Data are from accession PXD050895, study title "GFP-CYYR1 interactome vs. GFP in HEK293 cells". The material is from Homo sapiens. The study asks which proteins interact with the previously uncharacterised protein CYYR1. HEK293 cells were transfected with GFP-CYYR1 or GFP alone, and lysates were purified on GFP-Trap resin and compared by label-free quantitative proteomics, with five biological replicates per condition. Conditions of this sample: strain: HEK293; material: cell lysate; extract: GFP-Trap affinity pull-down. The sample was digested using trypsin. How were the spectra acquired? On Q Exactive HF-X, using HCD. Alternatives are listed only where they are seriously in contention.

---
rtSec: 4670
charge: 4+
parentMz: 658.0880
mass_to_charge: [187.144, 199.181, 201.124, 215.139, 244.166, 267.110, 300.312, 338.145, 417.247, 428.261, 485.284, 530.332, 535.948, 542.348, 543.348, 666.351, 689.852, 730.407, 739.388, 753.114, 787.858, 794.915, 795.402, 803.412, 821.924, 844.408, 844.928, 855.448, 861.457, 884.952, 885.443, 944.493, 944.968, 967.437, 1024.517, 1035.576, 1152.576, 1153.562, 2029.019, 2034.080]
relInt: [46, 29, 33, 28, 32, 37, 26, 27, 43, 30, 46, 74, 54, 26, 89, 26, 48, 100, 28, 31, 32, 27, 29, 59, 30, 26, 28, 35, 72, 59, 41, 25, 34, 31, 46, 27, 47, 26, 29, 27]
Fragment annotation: {"417.247": "y3", "530.332": "y4", "730.407": "y6", "861.457": "y7", "1024.517": "y8", "1152.576": "y9", "689.852": "b12²⁺", "739.388": "b13²⁺", "803.412": "b14²⁺", "535.948": "b14³⁺", "884.952": "b15²⁺", "267.110": "internal EH", "338.145": "internal AEH"}
Interpretation: KENKELAEVAEHVQYMAELIER
Reliability: 0.90
Modified residues: none
Matched intensity: 44%
Bond coverage: 7 of 21
Order not shown by the fragments: K1-H12, A17-E18, I20-R22